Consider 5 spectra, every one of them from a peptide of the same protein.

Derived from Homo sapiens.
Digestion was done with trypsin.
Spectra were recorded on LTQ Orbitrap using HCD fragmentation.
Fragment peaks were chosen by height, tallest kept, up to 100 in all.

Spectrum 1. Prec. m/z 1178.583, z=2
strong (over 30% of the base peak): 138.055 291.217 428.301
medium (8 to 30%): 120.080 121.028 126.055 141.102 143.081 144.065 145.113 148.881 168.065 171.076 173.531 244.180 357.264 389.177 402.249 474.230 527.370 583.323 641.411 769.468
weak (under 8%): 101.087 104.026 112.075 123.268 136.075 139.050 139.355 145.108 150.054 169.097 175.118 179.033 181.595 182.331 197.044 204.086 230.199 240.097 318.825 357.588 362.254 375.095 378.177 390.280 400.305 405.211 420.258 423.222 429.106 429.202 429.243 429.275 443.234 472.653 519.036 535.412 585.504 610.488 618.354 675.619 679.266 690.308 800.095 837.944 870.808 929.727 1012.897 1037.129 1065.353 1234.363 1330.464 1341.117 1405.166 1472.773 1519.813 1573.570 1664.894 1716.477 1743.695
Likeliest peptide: (itraq4)-VLAVNQENEQLM(ox)EDYEK(itraq4) [99%]
Explained peaks: 291.217 -> y1+, 420.258 -> y2+, 583.323 -> y3+, 244.180 -> b1+, 357.264 -> b2+, 428.301 -> b3+, 527.370 -> b4+, 641.411 -> b5+, 769.468 -> b6+, 402.249 -> y2-H2O+, 400.305 -> a3+, 136.075 -> imm. Y

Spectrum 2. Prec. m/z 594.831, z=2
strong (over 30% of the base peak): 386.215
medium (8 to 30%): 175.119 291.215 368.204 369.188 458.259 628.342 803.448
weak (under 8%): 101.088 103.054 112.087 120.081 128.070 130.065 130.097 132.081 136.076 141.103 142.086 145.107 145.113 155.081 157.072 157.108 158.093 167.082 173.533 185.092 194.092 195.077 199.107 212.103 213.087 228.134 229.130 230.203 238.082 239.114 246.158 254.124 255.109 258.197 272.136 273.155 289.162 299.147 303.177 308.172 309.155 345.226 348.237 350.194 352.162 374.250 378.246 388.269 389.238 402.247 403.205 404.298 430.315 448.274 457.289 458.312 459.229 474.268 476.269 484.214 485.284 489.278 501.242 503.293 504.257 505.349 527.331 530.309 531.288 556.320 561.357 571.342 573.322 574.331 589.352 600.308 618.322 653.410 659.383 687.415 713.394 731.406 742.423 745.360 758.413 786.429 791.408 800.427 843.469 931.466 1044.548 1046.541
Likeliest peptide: (itraq4)-IMSIVDPNR [99%]
Explained peaks: 175.119 -> y1+, 289.162 -> y2+, 386.215 -> y3+, 501.242 -> y4+, 600.308 -> y5+, 713.394 -> y6+, 800.427 -> y7+, 931.466 -> y8+, 258.197 -> b1+, 389.238 -> b2+, 476.269 -> b3+, 589.352 -> b4+, 803.448 -> b6+, 157.108 -> y1-H2O+, 158.093 -> y1-NH3+, 272.136 -> y2-NH3+, 368.204 -> y3-H2O+, 369.188 -> y3-NH3+, 484.214 -> y4-NH3+, 458.259 -> b3-H2O+, 571.342 -> b4-H2O+, 448.274 -> a3+, 561.357 -> a4+, 185.092 -> internal DP-CO, 212.103 -> internal PN, 213.087 -> internal DP, 112.087 -> imm. R-NH3

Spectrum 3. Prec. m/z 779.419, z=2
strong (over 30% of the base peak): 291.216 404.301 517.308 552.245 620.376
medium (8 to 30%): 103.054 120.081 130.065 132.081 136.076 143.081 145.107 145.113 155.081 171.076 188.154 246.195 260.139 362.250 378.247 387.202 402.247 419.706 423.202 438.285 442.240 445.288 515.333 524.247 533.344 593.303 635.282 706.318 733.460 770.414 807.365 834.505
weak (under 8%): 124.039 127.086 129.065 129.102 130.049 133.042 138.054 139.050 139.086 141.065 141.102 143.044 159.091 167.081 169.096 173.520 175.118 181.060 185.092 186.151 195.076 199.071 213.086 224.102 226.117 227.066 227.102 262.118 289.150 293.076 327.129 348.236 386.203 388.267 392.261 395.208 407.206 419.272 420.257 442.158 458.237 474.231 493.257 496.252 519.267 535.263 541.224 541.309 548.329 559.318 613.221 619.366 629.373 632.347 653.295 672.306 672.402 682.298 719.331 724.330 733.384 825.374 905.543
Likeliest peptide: (itraq4)-DYETATLSEIK(itraq4) [99%]
Explained peaks: 291.216 -> y1+, 404.301 -> y2+, 533.344 -> y3+, 620.376 -> y4+, 733.460 -> y5+, 834.505 -> y6+, 905.543 -> y7+, 260.139 -> b1+, 423.202 -> b2+, 552.245 -> b3+, 653.295 -> b4+, 724.330 -> b5+, 825.374 -> b6+, 515.333 -> y3-H2O+, 559.318 -> y9-H2O++, 635.282 -> b4-H2O+, 706.318 -> b5-H2O+, 807.365 -> b6-H2O+, 395.208 -> a2+, 524.247 -> a3+, 770.414 -> prec-H2O++, 136.076 -> imm. Y

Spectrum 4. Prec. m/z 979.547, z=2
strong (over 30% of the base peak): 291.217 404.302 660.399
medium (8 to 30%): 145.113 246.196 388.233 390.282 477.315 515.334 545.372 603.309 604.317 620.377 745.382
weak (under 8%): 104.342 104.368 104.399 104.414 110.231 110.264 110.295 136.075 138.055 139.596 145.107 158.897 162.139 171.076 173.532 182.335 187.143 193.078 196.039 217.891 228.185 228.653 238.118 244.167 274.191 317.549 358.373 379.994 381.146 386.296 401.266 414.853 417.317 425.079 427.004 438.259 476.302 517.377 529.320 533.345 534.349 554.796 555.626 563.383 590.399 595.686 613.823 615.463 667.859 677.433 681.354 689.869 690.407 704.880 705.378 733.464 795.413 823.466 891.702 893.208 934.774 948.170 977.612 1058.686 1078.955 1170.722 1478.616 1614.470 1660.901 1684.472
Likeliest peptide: (itraq4)-QK(itraq4)DYETATLSEIK(itraq4) [99%]
Explained peaks: 291.217 -> y1+, 404.302 -> y2+, 533.345 -> y3+, 620.377 -> y4+, 733.464 -> y5+, 545.372 -> b2+, 660.399 -> b3+, 823.466 -> b4+, 274.191 -> y1-NH3+, 515.334 -> y3-H2O+, 604.317 -> b8-H2O++, 704.880 -> b10-NH3++, 517.377 -> a2+, 388.233 -> internal K(itraq4)D, 136.075 -> imm. Y, 705.378 -> b10-NH3++ M+1

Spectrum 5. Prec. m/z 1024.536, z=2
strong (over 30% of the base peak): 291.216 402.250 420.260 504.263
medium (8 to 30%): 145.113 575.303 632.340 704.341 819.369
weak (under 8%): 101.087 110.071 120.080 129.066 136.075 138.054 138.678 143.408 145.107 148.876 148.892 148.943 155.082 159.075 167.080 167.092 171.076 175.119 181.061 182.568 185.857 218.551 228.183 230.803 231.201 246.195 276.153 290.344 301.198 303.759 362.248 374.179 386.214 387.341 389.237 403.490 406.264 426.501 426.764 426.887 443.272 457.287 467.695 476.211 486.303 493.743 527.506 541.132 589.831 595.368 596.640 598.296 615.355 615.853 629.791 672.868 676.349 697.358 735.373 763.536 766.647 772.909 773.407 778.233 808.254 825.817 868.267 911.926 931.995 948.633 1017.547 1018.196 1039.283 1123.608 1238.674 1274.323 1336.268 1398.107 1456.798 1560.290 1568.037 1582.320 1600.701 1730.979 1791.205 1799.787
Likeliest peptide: (itraq4)-MLDAEDIVGTARPDEK(itraq4) [99%]
Explained peaks: 291.216 -> y1+, 420.260 -> y2+, 632.340 -> y4+, 1017.547 -> y8+, 615.355 -> y10++, 672.868 -> y11++, 772.909 -> y13++, 276.153 -> b1+, 389.237 -> b2+, 504.263 -> b3+, 575.303 -> b4+, 704.341 -> b5+, 819.369 -> b6+, 402.250 -> y2-H2O+, 676.349 -> a5+, 386.214 -> internal GTAR, 615.853 -> y10++ M+1, 773.407 -> y13++ M+1

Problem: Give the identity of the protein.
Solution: Alpha-actinin-1 (ACTN1, P12814).

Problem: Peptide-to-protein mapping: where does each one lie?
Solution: MLDAEDIVGTARPDEK (221-236), VLAVNQENEQLMEDYEK (265-281), QKDYETATLSEIK (419-431), DYETATLSEIK (421-431), IMSIVDPNR (795-803).

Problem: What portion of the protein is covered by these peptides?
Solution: 55 out of 892 residues (6%).